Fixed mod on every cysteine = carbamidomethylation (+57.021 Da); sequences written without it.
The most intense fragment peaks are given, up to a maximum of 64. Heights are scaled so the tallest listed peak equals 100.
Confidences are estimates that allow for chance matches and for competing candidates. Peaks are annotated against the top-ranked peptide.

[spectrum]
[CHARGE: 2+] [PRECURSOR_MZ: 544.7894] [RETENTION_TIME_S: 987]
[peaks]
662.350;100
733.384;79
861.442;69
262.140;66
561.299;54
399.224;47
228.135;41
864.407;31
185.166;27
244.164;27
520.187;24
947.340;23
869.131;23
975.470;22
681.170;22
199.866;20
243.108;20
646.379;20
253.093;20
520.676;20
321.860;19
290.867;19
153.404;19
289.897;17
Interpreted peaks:
ion	m/z
y5+	561.30
y6+	662.35
y7+	733.38
y8+	861.44
b2+	228.14
NQ internal	243.11
Best match: INQATGTVER (confidence 0.99)
Mods: none; Monoisotopic mass: 1087.5622 Da; Cleavages seen: 4 of 9; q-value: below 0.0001; Source protein: CRISPR type III-associated protein domain-containing protein (aq_381, O66702); Neutral mass: 1087.564 Da

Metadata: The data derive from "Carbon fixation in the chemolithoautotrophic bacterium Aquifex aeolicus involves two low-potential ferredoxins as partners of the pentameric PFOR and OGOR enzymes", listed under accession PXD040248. Taxon: Aquifex aeolicus. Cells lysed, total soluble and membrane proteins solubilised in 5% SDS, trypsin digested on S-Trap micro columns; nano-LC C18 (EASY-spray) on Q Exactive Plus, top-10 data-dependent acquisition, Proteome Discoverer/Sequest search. Conditions of this sample: strain: VF5; material: cells; medium: SME mineral medium with thiosulfate under H2/CO2; time: late exponential phase; extract: total protein extract (5% SDS), S-Trap digestion. Digestion of the proteins employed trypsin. Fragmentation by HCD.